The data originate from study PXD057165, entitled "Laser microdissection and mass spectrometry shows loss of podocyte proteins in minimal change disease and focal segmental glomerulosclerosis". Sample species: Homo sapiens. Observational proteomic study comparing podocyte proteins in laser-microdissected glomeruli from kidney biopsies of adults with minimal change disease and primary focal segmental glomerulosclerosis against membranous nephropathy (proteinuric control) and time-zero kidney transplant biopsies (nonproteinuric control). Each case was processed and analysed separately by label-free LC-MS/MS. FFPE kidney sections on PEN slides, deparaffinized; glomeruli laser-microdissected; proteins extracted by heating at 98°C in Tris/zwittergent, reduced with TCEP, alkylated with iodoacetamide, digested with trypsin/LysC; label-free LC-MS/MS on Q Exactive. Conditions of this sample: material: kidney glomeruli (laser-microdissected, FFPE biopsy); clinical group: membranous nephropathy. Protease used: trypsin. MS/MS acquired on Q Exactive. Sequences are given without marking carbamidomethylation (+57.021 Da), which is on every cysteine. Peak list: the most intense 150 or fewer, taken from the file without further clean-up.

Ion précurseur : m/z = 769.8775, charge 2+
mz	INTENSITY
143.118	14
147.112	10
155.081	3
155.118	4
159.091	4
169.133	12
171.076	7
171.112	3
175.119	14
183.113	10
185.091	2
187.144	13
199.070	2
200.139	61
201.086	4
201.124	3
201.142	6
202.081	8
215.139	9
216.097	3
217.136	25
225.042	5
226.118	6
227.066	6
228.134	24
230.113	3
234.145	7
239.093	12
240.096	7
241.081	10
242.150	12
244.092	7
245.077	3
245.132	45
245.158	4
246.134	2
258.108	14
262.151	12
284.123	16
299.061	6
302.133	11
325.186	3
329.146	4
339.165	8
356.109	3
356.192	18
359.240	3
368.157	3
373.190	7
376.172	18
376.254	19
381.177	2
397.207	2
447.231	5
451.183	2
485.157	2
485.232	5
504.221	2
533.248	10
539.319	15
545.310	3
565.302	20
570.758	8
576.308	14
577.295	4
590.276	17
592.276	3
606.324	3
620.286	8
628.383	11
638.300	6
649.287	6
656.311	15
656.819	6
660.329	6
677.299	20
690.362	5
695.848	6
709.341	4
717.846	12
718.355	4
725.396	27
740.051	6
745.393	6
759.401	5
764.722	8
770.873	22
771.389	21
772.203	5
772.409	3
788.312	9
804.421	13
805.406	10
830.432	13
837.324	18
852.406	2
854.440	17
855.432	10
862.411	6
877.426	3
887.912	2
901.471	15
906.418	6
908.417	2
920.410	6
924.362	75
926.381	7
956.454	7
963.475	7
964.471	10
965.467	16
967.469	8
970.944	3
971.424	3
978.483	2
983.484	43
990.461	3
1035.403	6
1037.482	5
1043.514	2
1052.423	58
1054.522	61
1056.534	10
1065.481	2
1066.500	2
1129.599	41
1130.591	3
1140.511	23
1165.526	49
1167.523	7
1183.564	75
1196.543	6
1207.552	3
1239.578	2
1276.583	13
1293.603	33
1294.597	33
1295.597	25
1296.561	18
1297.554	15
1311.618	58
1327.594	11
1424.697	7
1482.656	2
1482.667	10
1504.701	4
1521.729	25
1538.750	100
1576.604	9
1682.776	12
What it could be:
1. NLQEAEEWYK(+14.02)SK (fairly high)
PTMs: methylation on K10 | Molecular formula: C69H103N17O23 | Mass error: -0.5 ppm | Share of listed intensity explained: 37% | Residues whose order the peaks leave open: none
Marked peaks: 147.112 = y1, 234.145 = y2, 376.254 = y3, 539.319 = y4, 725.396 = y5, 854.440 = y6, 983.484 = y7, 1054.522 = y8, 1183.564 = y9, 592.276 = y9++, 1311.618 = y10, 656.311 = y10++, 1424.697 = y11, 228.134 = b2, 356.192 = b3, 485.232 = b4, 965.467 = y7-H2O, 1037.482 = y8-NH3, 1293.603 = y10-H2O, 339.165 = b3-NH3, 200.139 = a2, 1538.750 = parent, 329.146 = QEA internal, 159.091 = Imm-W, 201.142 = a2 isotope, 1294.597 = y10-H2O isotope, 1295.597 = y10-H2O 2nd isotope